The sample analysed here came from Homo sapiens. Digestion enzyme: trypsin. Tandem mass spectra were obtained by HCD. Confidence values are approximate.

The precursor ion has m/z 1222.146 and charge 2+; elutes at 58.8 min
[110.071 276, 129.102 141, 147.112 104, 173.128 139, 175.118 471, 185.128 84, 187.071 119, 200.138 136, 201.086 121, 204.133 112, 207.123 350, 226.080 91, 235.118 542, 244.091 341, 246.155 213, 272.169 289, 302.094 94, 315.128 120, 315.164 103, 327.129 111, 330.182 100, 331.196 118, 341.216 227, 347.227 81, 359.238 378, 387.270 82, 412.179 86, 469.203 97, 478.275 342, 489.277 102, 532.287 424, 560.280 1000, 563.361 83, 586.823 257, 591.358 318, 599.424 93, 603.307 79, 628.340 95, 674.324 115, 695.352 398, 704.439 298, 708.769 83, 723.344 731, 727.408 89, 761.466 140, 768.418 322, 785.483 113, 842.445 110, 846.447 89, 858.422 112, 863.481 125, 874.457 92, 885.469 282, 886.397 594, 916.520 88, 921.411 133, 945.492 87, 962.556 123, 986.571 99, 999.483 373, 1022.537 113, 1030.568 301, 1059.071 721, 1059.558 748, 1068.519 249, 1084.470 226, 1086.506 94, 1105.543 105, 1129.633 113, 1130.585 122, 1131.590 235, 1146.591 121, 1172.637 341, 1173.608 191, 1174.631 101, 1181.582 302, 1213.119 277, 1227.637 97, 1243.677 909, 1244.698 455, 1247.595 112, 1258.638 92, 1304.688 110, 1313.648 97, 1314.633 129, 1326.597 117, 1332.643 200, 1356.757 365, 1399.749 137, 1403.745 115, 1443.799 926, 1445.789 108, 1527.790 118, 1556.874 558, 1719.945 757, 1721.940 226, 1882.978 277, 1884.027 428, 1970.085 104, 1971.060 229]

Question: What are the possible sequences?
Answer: [-17.0265]-QTIPHYYLSIDVNMGEVLLVR - 0.90

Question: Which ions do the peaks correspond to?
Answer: 175.118 y1 | 387.270 y3 | 599.424 y5 | 785.483 y7 | 916.520 y8 | 1030.568 y9 | 1129.633 y10 | 1884.027 y16 | 1059.558 y18^2 | 560.280 b5 | 723.344 b6 | 886.397 b7 | 999.483 b8 | 1086.506 b9 | 1314.633 b11 | 858.422 b15^2 | 1227.637 y11-NH3 | 1068.519 b9-H2O | 1181.582 b10-H2O | 532.287 a5 | 695.352 a6 | 1213.119 precursor-H2O^2 | 674.324 int. PHYYL | 110.071 Imm-H